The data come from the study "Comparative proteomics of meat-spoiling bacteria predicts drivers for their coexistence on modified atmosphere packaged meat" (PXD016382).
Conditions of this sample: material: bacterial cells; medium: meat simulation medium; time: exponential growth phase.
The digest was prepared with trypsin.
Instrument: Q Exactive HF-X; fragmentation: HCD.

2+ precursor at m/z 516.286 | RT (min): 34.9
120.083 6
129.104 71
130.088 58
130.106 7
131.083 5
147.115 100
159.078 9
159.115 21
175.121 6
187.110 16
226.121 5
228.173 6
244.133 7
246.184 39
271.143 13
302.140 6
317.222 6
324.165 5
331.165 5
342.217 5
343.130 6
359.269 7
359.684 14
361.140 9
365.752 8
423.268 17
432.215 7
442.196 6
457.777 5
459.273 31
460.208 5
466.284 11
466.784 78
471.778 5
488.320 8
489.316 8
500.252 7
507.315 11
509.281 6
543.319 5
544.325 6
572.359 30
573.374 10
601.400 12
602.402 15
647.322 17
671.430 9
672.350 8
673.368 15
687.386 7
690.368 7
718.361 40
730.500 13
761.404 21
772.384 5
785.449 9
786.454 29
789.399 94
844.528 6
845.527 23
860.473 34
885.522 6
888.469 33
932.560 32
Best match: TGSDVIGGAVR (90%)
PTMs: none | Intensity explained: 13% | Precursor neutral mass: 1030.557 Da | Residues the ladder does not order: T1-G2, G7-V10
Assigned peaks: a2 = 131.083, b2 = 159.078, y1 = 175.121, b4-18 = 343.130, b4 = 361.140, a5 = 432.215, b5-18 = 442.196, y5 = 459.273, b5 = 460.208, y6 = 572.359, y7 = 671.430, y8 = 786.454
Looks chimeric with: VSDKIEIVK [z=2] - y1 = 147.115, b2 = 187.110, y2 = 246.184, b3 = 302.140, y3 = 359.269, b5 = 543.319, y5 = 601.400, b7 = 785.449, y7 = 844.528